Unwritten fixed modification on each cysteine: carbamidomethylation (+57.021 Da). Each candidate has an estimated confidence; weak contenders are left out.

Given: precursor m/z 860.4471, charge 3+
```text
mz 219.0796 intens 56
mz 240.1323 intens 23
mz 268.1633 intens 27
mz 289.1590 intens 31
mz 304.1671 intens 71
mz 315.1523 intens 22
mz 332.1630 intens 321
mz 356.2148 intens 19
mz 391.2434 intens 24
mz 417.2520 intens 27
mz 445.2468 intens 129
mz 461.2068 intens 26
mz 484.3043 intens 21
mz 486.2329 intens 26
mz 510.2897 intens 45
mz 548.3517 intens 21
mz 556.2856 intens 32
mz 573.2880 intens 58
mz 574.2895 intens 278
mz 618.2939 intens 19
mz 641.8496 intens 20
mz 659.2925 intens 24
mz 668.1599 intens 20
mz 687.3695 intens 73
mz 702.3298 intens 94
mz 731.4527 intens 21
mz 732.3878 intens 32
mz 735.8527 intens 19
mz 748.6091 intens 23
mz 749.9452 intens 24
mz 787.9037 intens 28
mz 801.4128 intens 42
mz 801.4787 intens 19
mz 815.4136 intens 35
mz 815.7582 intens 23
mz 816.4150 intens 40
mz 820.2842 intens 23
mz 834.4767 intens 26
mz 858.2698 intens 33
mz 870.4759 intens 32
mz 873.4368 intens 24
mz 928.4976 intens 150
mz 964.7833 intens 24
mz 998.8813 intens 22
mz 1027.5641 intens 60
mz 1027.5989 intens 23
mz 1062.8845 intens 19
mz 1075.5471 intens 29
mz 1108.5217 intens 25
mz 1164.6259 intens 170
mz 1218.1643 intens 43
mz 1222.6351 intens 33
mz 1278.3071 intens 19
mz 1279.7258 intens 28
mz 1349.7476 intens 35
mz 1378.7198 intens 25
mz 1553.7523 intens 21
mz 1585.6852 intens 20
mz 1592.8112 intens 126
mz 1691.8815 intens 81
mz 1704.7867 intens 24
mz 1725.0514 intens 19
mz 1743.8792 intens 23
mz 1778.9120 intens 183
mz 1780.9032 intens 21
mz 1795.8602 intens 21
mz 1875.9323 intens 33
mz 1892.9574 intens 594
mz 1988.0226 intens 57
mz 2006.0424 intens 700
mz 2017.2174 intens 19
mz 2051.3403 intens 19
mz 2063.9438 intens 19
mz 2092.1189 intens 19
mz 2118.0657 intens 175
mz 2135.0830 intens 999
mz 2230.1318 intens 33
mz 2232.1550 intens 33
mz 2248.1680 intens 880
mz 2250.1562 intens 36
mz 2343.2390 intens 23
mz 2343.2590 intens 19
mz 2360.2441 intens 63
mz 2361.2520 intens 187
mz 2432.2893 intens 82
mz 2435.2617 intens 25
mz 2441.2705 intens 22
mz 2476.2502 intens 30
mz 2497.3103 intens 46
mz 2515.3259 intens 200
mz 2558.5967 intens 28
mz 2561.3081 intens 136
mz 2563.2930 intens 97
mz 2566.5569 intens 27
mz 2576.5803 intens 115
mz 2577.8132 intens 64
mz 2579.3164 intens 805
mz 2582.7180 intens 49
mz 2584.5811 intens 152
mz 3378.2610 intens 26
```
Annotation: 1892.9574 [y18], 2006.0424 [y19 +I], 2135.0830 [y20 +E], 2248.1680 [y21 +I], 332.1630 [b3 +LM(ox)A], 445.2468 [b4 +I], 574.2895 [b5 +E], 687.3695 [b6 +I], 2118.0657 [b20], 1875.9323 [y18-17], 1988.0226 [y19-18], 268.1633 [b3-64], 510.2897 [b5-64], 304.1671 [a3], 417.2520 [a4], 2579.3164 [parent], 219.0796 [int. M(ox)A], 356.2148 [int. IEI], 461.2068 [int. M(ox)AIE]
Proposed sequence: LM(ox)AIEIPTQADHSVISQAPVDVTK 40%

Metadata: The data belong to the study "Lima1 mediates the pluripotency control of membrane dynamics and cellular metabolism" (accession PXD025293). The origin of the sample is Mus musculus. The study examines the role of Lima1 in mouse embryos and pluripotent stem cells, including its control by the naive pluripotency circuit and its function in membrane blebbing and mitochondrial energetics. This proteomics dataset identifies potential Lima1 interactors by proximity-dependent biotinylation followed by enrichment of biotinylated peptides. Sample conditions: treatment: proximity-dependent biotinylation of Lima1 interactors; extract: anti-biotin antibody enrichment of biotinylated peptides. Proteins were subjected to digestion with trypsin. The data come from timsTOF Pro. Multiply charged fragments may be listed at their singly charged m/z, since the data were charge-deconvoluted.